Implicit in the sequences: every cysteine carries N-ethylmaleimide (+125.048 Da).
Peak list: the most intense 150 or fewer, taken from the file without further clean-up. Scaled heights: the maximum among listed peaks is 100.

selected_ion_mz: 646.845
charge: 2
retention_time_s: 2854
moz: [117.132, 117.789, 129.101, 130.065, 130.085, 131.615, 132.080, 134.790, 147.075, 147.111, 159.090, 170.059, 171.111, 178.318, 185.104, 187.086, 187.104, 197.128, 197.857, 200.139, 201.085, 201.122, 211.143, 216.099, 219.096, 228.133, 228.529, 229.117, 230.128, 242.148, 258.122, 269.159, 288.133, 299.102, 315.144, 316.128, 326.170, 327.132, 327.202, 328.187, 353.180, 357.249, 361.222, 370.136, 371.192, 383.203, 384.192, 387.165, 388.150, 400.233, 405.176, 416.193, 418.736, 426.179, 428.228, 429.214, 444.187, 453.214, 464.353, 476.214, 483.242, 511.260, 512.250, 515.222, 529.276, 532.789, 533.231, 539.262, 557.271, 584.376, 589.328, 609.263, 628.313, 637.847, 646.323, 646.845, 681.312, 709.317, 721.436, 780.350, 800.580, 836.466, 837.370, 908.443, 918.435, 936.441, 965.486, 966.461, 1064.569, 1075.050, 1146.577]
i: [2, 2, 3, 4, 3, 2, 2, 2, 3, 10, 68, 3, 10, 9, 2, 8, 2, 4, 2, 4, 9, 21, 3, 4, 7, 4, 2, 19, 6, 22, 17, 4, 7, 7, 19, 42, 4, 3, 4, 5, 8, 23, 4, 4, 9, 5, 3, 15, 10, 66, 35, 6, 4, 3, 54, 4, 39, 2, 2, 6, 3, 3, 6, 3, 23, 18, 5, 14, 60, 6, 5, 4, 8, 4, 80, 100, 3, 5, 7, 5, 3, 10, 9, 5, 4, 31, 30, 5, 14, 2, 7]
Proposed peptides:
  DLVEDHAGVPLK 99%
Elemental formula: C57H93N15O19
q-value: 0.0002
Measured neutral mass: 1291.675 Da
Order taken from the database: P10-L11
Ions assigned:
| m/z | ion |
|---|---|
| 646.845 | precursor++ |
| 936.441 | b9 |
| 965.486 | y9 |
| 357.249 | y3 |
| 201.122 | a2 |
| 229.117 | b2 |
| 532.789 | y10++ |
| 1064.569 | y10 |
| 836.466 | y8 |
| 147.111 | y1 |
| 837.370 | b8 |
| 721.436 | y7 |
| 1146.577 | b11 |
| 584.376 | y6 |
| 328.187 | b3 |
| 589.328 | y11++ |
| 780.350 | b7 |
| 709.317 | b6 |
| 908.443 | a9 |
| 418.736 | y8++ |
| 637.847 | precursor-H2O++ |
| 228.133 | AGV internal |
| 361.222 | y7++ |
| 918.435 | b9-H2O |
| 129.101 | y1-H2O |
| 130.085 | y1-NH3 |

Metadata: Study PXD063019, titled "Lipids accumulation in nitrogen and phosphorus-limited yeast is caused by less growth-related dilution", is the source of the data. The study covers Yarrowia lipolytica and Rhodotorula toruloides. Recorded for this sample: strain: IFO0880; material: cells; method: label-free data-dependent acquisition, Orbitrap Fusion Lumos. The enzyme used for digestion was trypsin. Ions fragmented via HCD.